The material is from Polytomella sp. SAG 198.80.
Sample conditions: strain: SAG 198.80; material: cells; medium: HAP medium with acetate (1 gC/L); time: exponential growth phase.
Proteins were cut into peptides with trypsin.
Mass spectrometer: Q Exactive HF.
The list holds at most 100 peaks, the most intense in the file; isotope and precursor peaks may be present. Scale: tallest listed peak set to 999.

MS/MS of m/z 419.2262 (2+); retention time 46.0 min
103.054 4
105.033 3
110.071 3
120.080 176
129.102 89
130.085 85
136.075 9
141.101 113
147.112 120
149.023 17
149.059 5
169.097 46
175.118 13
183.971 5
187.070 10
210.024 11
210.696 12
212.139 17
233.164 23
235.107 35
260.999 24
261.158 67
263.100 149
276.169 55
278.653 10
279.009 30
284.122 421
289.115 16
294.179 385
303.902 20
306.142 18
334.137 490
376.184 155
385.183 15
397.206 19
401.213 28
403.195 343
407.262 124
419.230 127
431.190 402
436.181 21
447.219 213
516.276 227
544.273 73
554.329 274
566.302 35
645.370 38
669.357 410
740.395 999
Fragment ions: 147.112 is y1, 294.179 is y2, 407.262 is y3, 554.329 is y4, 669.357 is y5, 740.395 is y6, 169.097 is b2, 284.122 is b3, 431.190 is b4, 544.273 is b5, 129.102 is y1-H2O, 130.085 is y1-NH3, 276.169 is y2-H2O, 141.101 is a2, 403.195 is a4, 516.276 is a5, 187.070 is AD internal, 233.164 is FL-CO internal, 235.107 is DF-CO internal, 261.158 is FL internal, 263.100 is DF internal, 334.137 is ADF internal, 376.184 is DFL internal, 447.219 is ADFL internal, 120.080 is Imm-F
Top candidate: PADFLFK (prob. 0.99)
Mods: none
Elemental formula: C42H60N8O10
Calculated monoisotopic mass: 836.4432 Da
Matched intensity: 92%
Cleavages seen: 6 of 6
Protein match: Enoyl reductase (ER) domain-containing protein (PPAR00522_LOCUS15430, A0A7S0VAU5)
Position in protein: 211-217
Measured neutral mass: 836.438 Da
Order taken from the database: none